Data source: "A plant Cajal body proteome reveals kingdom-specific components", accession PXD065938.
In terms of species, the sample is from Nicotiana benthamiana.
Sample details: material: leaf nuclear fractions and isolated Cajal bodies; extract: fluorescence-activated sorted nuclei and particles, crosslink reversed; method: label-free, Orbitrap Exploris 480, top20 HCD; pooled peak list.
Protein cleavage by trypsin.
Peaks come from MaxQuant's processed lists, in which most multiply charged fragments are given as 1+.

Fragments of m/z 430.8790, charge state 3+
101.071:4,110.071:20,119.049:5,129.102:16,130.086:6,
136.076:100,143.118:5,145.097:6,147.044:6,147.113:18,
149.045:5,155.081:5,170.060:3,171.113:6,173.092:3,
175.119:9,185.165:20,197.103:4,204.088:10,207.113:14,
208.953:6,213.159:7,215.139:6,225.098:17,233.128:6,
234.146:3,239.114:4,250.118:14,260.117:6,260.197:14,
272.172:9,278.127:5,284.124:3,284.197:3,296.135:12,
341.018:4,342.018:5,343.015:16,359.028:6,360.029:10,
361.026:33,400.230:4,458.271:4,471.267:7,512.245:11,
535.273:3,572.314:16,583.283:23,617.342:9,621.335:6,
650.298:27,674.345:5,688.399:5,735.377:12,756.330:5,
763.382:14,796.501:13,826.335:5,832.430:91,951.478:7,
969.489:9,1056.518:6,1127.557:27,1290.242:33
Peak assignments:
101.071 Imm-Q
110.071 Imm-H
136.076 Imm-Y
145.097 int TA-CO
155.081 int TA-H2O
173.092 int TA
175.119 y1
197.103 int SH-CO
207.113 a2
225.098 int SH
272.172 y2
278.127 int ASH-H2O
296.135 int ASH
400.230 y3
471.267 y4
572.314 y5
735.377 y6
832.430 y7
951.478 y8-H2O
969.489 y8
1056.518 y9
1127.557 y10
Candidates:
  YASHPYTAQPR (confidence 99%)
Modifications: none; Formula: C58H83N17O17; Calculated monoisotopic mass: 1289.6153 Da; Precursor error: -0.1 ppm